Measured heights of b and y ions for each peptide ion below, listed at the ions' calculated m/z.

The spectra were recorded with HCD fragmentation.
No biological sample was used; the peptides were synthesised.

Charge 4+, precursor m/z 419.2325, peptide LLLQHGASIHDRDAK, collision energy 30
(147.113,31) [y1], (218.150,39) [y2], (227.175,20) [b2], (245.143,5) [y4^2], (371.186,13) [y6^2], (402.871,24) [y11^3], (471.244,5) [y8^2], (483.252,42) [y13^3], (489.278,10) [y4], (506.762,7) [y9^2],
(520.946,30) [y14^3], (535.273,42) [y10^2], (603.802,100) [y11^2], (604.305,64) [y5], (667.832,20) [y12^2], (741.364,15) [y6], (941.480,7) [y8], (1069.538,8) [y10]

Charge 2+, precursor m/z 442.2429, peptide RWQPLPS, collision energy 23
(203.103,100) [y2], (284.653,17) [b4^2], (316.187,1) [y3], (341.195,2) [b5^2], (343.188,2) [b2], (389.722,1) [b6^2], (413.239,1) [y4], (471.246,63) [b3], (568.299,1) [b4], (681.383,98) [b5]

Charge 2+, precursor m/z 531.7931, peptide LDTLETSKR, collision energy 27
(175.119,9) [y1], (229.118,32) [b2], (246.150,1) [y4^2], (303.214,2) [y2], (310.672,2) [y5^2], (330.166,28) [b3], (367.214,8) [y6^2], (390.246,8) [y3], (417.738,100) [y7^2], (443.250,4) [b4],
(475.251,43) [y8^2], (491.294,34) [y4], (572.293,3) [b5], (620.336,60) [y5], (673.340,1) [b6], (733.420,24) [y6], (760.372,1) [b7], (834.468,30) [y7], (888.467,1) [b8], (949.495,14) [y8]

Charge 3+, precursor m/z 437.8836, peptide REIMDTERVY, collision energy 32
(182.081,100) [y1], (286.151,22) [b2], (399.235,48) [b3], (437.251,90) [y3], (516.251,8) [b8^2], (530.276,12) [b4], (566.293,14) [y4], (645.302,15) [b5], (667.341,12) [y5], (782.368,13) [y6]

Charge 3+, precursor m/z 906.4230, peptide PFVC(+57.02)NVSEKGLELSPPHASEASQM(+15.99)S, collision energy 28
(245.128,100) [b2], (253.085,89) [y2], (344.197,37) [b3], (504.228,18) [b4], (559.769,13) [b10^2], (579.248,25) [y11^2], (616.311,11) [b11^2], (618.270,28) [b5], (680.832,14) [b12^2], (717.339,43) [b6],
(780.890,10) [b14^2], (933.413,11) [b8], (981.991,9) [b18^2], (1060.436,11) [y10], (1090.028,10) [b20^2], (1118.530,19) [b10], (1125.547,12) [b21^2], (1157.489,37) [y11], (1231.614,11) [b11], (1244.521,13) [y12]